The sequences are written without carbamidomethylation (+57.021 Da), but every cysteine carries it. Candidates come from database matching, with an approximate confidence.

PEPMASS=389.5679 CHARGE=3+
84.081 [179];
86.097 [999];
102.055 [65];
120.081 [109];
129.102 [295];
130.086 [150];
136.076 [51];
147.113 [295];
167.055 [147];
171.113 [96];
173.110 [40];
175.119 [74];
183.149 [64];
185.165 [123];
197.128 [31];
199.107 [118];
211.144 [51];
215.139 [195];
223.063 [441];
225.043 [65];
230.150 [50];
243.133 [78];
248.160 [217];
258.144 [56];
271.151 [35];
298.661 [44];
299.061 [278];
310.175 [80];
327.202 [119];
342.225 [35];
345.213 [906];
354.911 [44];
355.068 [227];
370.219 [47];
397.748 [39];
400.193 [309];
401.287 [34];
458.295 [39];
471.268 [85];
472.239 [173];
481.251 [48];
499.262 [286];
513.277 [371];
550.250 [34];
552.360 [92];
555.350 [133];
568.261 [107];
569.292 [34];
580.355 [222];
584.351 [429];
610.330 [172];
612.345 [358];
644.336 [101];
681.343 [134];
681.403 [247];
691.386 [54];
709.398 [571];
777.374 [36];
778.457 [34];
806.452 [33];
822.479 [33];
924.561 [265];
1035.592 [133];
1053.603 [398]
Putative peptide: LENRVPIPTK
Confidence: 99%
Mods: none | Calculated monoisotopic mass: 1165.6819 Da | Backbone bonds with an ion: 8 of 9 | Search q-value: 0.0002 | Source protein: Proteasome subunit beta (psmB, A0A2K5ANL0) | Organism: Candidatus Nitrosocaldus | Observed mass: 1165.682 Da | Order not shown by the fragments: N3-R4
Assigned peaks:
84.081 [179] <imm K-17>;
86.097 [999] <imm L/I>;
102.055 [65] <imm E>;
120.081 [109] <?>;
129.102 [295] <y1-18>;
130.086 [150] <y1-17>;
136.076 [51] <?>;
147.113 [295] <y1>;
167.055 [147] <?>;
171.113 [96] <internal PT-28>;
173.110 [40] <y3^2>;
175.119 [74] <?>;
183.149 [64] <internal PI-28>;
185.165 [123] <?>;
197.128 [31] <internal VP>;
199.107 [118] <internal PT>;
211.144 [51] <internal PI>;
215.139 [195] <a2>;
223.063 [441] <?>;
225.043 [65] <?>;
230.150 [50] <y2-18>;
243.133 [78] <b2>;
248.160 [217] <y2>;
258.144 [56] <?>;
271.151 [35] <internal NR>;
298.661 [44] <?>;
299.061 [278] <?>;
310.175 [80] <?>;
327.202 [119] <y3-18>;
342.225 [35] <?>;
345.213 [906] <y3>;
354.911 [44] <?>;
355.068 [227] <?>;
370.219 [47] <internal NRV>;
397.748 [39] <?>;
400.193 [309] <internal ENR>;
401.287 [34] <?>;
458.295 [39] <y4>;
471.268 [85] <?>;
472.239 [173] <?>;
481.251 [48] <?>;
499.262 [286] <internal ENRV>;
513.277 [371] <b4>;
550.250 [34] <?>;
552.360 [92] <?>;
555.350 [133] <y5>;
568.261 [107] <?>;
569.292 [34] <?>;
580.355 [222] <?>;
584.351 [429] <a5>;
610.330 [172] <?>;
612.345 [358] <b5>;
644.336 [101] <?>;
681.343 [134] <?>;
681.403 [247] <a6>;
691.386 [54] <b6-18>;
709.398 [571] <b6>;
777.374 [36] <?>;
778.457 [34] <?>;
806.452 [33] <?>;
822.479 [33] <b7>;
924.561 [265] <y8>;
1035.592 [133] <y9-18>;
1053.603 [398] <y9>

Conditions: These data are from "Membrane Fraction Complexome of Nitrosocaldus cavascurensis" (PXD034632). Species: Candidatus Nitrosocaldus cavascurensis. Conditions of this sample: material: cell membrane fraction; medium: freshwater medium with 1 mM ammonium chloride and 1 mM pyruvate; setting: bioreactor batch culture at 68 °C, pH 7.0; extract: n-dodecyl-beta-D-maltoside solubilized membrane proteins, blue-native PAGE gel bands. Protease used: trypsin. Data acquired on Q Exactive HF. Multiply charged fragments may be listed at their singly charged m/z, since the data were charge-deconvoluted.